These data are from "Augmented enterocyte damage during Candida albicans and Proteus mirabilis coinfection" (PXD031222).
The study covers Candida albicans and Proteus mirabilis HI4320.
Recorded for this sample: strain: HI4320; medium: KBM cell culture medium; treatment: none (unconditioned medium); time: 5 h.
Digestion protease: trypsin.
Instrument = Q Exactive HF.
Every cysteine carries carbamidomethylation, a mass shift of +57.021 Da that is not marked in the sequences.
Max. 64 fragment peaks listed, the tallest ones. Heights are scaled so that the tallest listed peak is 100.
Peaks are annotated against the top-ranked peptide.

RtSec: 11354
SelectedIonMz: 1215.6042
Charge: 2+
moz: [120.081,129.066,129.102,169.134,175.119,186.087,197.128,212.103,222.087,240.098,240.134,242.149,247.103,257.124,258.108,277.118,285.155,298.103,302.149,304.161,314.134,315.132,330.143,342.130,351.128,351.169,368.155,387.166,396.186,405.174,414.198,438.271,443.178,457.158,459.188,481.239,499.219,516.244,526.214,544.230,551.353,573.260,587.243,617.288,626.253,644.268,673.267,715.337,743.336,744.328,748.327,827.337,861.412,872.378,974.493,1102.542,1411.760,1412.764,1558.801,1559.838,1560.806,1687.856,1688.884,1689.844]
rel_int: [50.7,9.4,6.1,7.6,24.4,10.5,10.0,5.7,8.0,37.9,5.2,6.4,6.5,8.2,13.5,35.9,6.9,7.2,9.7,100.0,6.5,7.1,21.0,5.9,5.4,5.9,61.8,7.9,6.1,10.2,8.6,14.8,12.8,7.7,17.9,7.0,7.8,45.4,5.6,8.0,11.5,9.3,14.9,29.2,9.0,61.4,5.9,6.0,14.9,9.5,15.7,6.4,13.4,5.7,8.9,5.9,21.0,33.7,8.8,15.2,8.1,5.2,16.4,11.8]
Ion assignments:
F immonium	120.081
internal PV-CO	169.134
y1	175.119
internal QG	186.087
internal PV	197.128
internal EQ-H2O	240.098
internal LQ	242.149
internal EQ	258.108
internal FE	277.118
internal QGV	285.155
a3	302.149
y2	304.161
internal TPD	314.134
internal EQG	315.132
b3	330.143
internal PDE	342.130
internal FEQ-H2O	387.166
internal FEQ	405.174
internal EQGV	414.198
internal PVLQ	438.271
internal TPDE	443.178
b4	459.188
y4-NH3	499.219
y4	516.244
internal PVLQL	551.353
b5	587.243
y5	617.288
b6-H2O	626.253
b6	644.268
a7	715.337
b7	743.336
y6	748.327
y7	861.412
b8	872.378
y8	974.493
y9	1102.542
y12	1411.760
y12 iso1	1412.764
y14	1687.856
Matches:
1. (-17.03)-QAFEQGVEFPVLQLLMTPDER (prob. 99%)
Elemental formula: C110H168N26O34S | Monoisotopic mass: 2429.1937 Da | Precursor mass error: +0.1 ppm | Share of listed intensity explained: 74% | Bond coverage: 15 of 20 | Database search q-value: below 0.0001 | Protein match: Trp operon repressor (trpR, B4EY50) | Residues: 23-43